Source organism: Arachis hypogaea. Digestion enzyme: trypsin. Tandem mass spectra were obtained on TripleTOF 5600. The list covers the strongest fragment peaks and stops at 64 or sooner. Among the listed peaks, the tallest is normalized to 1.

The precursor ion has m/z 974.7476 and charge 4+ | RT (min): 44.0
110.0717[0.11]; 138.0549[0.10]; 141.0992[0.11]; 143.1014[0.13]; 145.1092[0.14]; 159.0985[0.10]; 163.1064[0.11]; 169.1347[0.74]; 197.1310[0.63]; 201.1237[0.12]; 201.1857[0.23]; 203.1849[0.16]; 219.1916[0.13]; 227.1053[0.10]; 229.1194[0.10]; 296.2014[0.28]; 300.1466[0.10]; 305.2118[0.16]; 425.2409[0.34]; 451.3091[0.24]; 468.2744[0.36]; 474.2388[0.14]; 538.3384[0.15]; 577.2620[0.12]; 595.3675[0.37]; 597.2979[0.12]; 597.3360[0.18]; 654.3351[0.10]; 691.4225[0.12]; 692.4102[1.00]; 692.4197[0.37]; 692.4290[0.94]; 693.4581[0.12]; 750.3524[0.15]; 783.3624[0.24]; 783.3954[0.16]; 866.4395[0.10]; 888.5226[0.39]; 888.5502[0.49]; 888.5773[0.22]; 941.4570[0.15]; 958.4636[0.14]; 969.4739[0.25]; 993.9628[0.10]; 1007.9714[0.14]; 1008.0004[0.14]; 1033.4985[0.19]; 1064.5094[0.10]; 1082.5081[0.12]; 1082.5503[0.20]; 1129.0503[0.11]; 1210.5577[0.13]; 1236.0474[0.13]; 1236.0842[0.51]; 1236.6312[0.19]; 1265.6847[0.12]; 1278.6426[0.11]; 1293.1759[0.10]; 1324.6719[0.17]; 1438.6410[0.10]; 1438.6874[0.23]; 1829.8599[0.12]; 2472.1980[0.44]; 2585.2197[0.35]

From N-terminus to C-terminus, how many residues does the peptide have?
30 residues long.

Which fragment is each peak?
y4 692.43
b19++ 1236.08
y6 888.55
y3 595.37
b1 468.27
int VDIP 425.24
b5 969.47
b9 1438.69
b6 1082.55
b8 1324.67
b4 783.40
intact tag 305.21
b14++ 958.46
b15++ 1007.97
Imm-H 110.07
b17++ 1129.05
b3 654.34
b16++ 1064.51

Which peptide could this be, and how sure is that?
[iTRAQ8plex]-YEGEWLQNNPEGHGVIEVDIPVVEPVPGSK[iTRAQ8plex] (0.99)

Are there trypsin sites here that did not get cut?
No missed sites.

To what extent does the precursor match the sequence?
The mass error is -16.4 ppm, as the calculated m/z is 974.7636.

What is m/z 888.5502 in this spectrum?
The signal at m/z 888.5502 corresponds to y6, namely the last 6 residues (PVPGSK), charge 1+.